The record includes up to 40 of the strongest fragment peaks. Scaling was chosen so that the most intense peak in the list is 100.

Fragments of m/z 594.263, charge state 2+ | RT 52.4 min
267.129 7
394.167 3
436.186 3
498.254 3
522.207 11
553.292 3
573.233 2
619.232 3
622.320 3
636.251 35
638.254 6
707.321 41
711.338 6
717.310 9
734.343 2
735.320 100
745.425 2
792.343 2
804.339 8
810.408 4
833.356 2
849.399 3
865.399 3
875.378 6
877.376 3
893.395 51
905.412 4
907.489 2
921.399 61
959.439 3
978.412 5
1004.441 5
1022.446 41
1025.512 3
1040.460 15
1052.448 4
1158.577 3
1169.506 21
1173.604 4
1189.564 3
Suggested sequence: RFCDNVWTF - 0.99
Modifications: none
Molecular formula: C55H74N14O14S
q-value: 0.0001
From protein: Transcription initiation factor IIA subunit 2 (GTF2A2, P52657)
Position in protein: 66-74
Protein's organism: Homo sapiens
Precursor neutral mass: 1186.511 Da
Stretches of unproven order: R1-D4
What each peak is: 735.320 = b(6), 921.399 = b(7), 893.395 = a(7), 707.321 = a(6), 1022.446 = b(8), 636.251 = b(5), 522.207 = b(4), 717.310 = b(6)-H2O, 267.129 = y(2), 1004.441 = b(8)-H2O, 619.232 = b(5)-NH3

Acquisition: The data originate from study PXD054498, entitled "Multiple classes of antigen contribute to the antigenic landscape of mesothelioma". The sample was taken from Homo sapiens. Undigested sample; no protease applied. Which instrument? Bruker Daltonics timsTOF series.